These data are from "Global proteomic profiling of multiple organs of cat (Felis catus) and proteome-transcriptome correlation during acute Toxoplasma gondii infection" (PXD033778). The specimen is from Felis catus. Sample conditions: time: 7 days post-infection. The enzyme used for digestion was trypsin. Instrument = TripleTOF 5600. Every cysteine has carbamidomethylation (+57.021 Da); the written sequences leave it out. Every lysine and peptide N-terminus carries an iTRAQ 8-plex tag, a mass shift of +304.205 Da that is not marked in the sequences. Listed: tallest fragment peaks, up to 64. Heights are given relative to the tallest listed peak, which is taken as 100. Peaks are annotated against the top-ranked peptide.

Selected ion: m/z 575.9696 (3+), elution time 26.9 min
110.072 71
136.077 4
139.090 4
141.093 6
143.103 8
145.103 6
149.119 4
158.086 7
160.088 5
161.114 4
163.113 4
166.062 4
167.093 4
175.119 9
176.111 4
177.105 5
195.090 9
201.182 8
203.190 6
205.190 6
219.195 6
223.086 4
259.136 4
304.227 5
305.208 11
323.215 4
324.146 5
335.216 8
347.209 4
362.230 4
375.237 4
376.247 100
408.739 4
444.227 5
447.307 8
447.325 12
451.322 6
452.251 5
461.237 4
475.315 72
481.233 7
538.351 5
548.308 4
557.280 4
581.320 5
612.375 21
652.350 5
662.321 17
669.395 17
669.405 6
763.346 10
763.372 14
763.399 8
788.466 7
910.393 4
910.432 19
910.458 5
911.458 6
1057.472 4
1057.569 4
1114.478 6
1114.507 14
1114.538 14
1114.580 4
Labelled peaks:
376.247	b1
475.315	b2
110.072	immonium H
612.375	b3
910.432	y8
662.321	y6
669.395	b4
1114.538	y10
763.372	y7
447.325	a2
175.119	y1
444.227	y4-NH3
347.209	y3
557.280	y5-H2O
259.136	y2-NH3
408.739	b5++
ID: AVHGFFTSNNATR, 0.99
Modifications: only the fixed ones | Error: -1.8 ppm | Protein match: PCI domain-containing protein (PSMD3, A0ABI7ZCA6) | Location: 114-126 | Taxon: Felis catus | Measured neutral mass: 1724.887 Da | Order not shown by the fragments: S8-N10, A11-T12